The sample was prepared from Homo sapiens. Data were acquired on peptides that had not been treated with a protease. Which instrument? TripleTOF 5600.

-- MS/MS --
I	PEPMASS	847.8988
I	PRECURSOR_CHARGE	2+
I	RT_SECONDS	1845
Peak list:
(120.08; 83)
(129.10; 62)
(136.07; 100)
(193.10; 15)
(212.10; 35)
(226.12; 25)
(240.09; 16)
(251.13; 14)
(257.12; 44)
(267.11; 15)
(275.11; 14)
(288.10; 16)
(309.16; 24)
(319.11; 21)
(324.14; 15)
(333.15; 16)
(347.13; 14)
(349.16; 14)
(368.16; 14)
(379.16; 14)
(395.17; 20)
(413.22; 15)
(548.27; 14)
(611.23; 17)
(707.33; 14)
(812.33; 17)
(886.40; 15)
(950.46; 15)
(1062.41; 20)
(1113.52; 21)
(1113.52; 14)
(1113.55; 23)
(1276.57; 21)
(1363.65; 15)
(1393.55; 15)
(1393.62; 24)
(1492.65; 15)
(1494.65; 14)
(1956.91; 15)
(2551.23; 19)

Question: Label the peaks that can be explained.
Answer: 120.08 -> immonium F | 136.07 -> immonium Y | 548.27 -> y(9)-H2O²⁺ | 950.46 -> y(8) | 1113.52 -> y(9) | 1276.57 -> y(10) | 1363.65 -> y(11) | 1393.55 -> b(11) | 1492.65 -> b(12) | 1494.65 -> y(12)

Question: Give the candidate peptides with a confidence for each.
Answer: LSMSYYFDRDDVAL
Posterior probability: 99%
Alternatives: n/a

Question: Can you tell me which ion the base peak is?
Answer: The peak at m/z 136.07 belongs to immonium Y, i.e. the immonium ion of tyrosine.